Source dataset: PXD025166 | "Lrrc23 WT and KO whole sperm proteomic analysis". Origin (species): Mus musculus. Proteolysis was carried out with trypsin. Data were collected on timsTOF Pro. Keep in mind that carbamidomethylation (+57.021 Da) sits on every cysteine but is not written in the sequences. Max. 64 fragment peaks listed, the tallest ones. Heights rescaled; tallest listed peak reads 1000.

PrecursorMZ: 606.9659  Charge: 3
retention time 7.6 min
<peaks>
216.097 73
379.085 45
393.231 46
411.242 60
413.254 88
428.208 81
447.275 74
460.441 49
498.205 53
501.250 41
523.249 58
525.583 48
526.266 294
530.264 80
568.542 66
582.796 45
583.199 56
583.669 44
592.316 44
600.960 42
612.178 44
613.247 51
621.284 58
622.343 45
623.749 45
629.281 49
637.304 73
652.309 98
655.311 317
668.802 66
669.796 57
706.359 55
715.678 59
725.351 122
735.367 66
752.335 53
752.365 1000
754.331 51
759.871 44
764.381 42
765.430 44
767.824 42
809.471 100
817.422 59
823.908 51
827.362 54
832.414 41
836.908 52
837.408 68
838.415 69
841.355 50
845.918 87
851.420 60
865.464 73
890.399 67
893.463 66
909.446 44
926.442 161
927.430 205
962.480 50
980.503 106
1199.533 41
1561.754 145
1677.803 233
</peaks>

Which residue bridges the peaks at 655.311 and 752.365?
The spacing comes out at 97.054. That corresponds to proline (P), residue mass 97.053.

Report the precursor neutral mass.
1817.876 Da = 3 × (m/z − 1.00728).

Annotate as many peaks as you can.
411.24  y3 +VHR
526.27  y4 +D
655.31  y5 +E
752.37  y6 +P
926.44  y8 +SS
1199.53  y10 +CL
668.80  y11 2+ +H
725.35  y12 2+ +L
845.92  y14 2+ +QL
893.46  b8
980.50  b9 +S
582.80  b11 2+ +SP
393.23  y3-H2O
637.30  y5-H2O
836.91  y14-H2O 2+
837.41  y14-NH3 2+
962.48  b9-H2O
865.46  a8
600.96  parent-H2O 3+

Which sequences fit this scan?
GAQLLHCLSSPEDVHR (confidence 99%)

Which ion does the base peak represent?
Identity of m/z 752.365: y6 - the last 6 residues (PEDVHR), charge 1+.

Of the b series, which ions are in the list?
b8, b9 and b11.

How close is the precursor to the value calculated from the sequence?
A theoretical m/z of 606.9687 puts the error at -4.6 ppm.

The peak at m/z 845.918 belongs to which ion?
The signal at m/z 845.918 is annotated y14 2+: the last 14 residues (QLLHCLSSPEDVHR), charge 2+.